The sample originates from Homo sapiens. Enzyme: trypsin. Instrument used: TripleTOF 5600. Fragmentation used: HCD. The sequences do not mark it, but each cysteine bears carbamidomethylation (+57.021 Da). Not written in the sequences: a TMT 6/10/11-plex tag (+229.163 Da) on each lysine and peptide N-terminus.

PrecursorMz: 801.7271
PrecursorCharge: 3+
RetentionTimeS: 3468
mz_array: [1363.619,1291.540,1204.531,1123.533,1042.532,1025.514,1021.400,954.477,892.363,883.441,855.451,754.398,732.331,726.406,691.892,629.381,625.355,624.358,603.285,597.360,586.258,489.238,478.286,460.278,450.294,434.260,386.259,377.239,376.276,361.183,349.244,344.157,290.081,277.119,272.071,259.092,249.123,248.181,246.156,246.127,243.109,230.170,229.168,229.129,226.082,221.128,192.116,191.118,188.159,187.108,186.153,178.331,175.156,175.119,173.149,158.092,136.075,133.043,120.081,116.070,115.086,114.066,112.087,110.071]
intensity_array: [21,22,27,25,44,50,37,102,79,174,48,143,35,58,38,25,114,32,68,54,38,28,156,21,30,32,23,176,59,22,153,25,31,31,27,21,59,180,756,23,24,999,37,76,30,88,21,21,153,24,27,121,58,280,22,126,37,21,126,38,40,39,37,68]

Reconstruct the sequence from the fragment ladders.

The precursor sits at m/z 801.7271 with charge 3+, so the neutral mass is 2402.159 Da.

y ions read from the C-terminal end; the starting point is water plus a proton (19.018):
y1 175.119: +156.101 = R
y2 246.156: +71.037 = A
y3 361.183: +115.027 = D
y4 489.238: +128.055 = Q
y5 603.285: +114.047 = N
y6 732.331: +129.046 = E
y7 892.363: +160.032 = C(+57.02)
y8 1021.400: +129.037 = E
End of the y ladder to MH+: 1381.77 = a gap, not read here

Beginning at a proton (1.007), read the b ions from the N-terminus:
b1 377.239: +376.232 = F with the terminal +229.16
b2 478.286: +101.047 = T
b3 625.355: +147.069 = F
b4 754.398: +129.043 = E
b5 883.441: +129.043 = E
b6 954.477: +71.036 = A
b7 1025.514: +71.037 = A

b 1025.514 plus y 1021.400 differs from the neutral mass plus two protons by 357.26 = K(+229.16)

The sequence assigned to this spectrum is FTFEEAAKECENQDAR, and its computed mass is 2402.158 Da.

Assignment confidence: 99%
Fragment annotation:
m/z 230.170: whole tag
m/z 246.156: y_2
m/z 175.119: y_1
m/z 377.239: b_1
m/z 883.441: b_5
m/z 478.286: b_2
m/z 349.244: a_1
m/z 754.398: b_4
m/z 120.081: imm(F)
m/z 158.092: y_1-NH3
m/z 625.355: b_3
m/z 954.477: b_6
m/z 221.128: internal-TF-CO
m/z 892.363: y_7
m/z 229.129: y_2-NH3
m/z 603.285: y_5
m/z 249.123: internal-TF
m/z 726.406: a_4
m/z 597.360: a_3
m/z 1025.514: b_7
m/z 855.451: a_5
m/z 586.258: y_5-NH3
m/z 691.892: b_8++
m/z 112.087: imm(R-NH3)
m/z 1021.400: y_8
m/z 732.331: y_6
m/z 290.081: internal-EC
m/z 277.119: internal-FE
m/z 450.294: a_2
m/z 489.238: y_4
m/z 272.071: internal-EC-H2O
m/z 629.381: internal-EAAK
m/z 344.157: y_3-NH3
m/z 243.109: internal-NQ
m/z 361.183: y_3
m/z 259.092: internal-EE
m/z 460.278: b_2-H2O
m/z 133.043: imm(C(cam))